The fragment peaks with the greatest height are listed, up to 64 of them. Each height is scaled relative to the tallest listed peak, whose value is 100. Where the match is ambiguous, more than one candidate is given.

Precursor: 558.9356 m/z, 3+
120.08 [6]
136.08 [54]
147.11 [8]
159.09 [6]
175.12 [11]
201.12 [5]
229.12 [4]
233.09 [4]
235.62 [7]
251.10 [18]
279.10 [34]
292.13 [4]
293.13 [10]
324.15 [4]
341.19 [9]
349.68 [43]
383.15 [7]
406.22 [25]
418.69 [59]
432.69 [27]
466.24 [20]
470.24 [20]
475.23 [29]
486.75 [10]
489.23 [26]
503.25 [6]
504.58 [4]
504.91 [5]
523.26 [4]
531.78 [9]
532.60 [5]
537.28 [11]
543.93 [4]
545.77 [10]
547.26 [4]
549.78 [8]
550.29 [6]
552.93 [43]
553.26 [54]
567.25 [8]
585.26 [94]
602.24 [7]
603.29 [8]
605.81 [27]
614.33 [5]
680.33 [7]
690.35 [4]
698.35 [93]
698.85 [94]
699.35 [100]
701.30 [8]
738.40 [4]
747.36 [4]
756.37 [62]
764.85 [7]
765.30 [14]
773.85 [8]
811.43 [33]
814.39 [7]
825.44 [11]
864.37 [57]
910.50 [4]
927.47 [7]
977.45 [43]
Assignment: YDWHYVILDEGHK (99%)
Modified residues: none
Molecular formula: C79H107N19O22
Monoisotopic mass: 1673.7838 Da
Error: +0.7 ppm
Matched intensity: 82%
Cleavages seen: 11 of 12
Measured neutral mass: 1673.785 Da
Residues the ladder does not order: G11-H12
Fragment matches:
mz,ion
147.11,y1
341.19,y3
470.24,y4
235.62,y4^2+
585.26,y5
293.13,y5^2+
698.35,y6
349.68,y6^2+
811.43,y7
406.22,y7^2+
910.50,y8
537.28,y9^2+
605.81,y10^2+
698.85,y11^2+
466.24,y11^3+
756.37,y12^2+
504.58,y12^3+
279.10,b2
602.24,b4
765.30,b5
383.15,b5^2+
864.37,b6
432.69,b6^2+
977.45,b7
489.23,b7^2+
545.77,b8^2+
764.85,b12^2+
567.25,y5-H2O
690.35,y11-NH3^2+
747.36,y12-H2O^2+
251.10,a2
552.93,precursor-H2O^3+
553.26,precursor-NH3^3+
201.12,internal LD-CO
229.12,internal LD
324.15,internal WH
136.08,immonium Y
159.09,immonium W
699.35,y11^2+ 13C

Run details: Experimental condition: run type: standard. Frag. method: HCD. These are synthetic peptides, not a digest.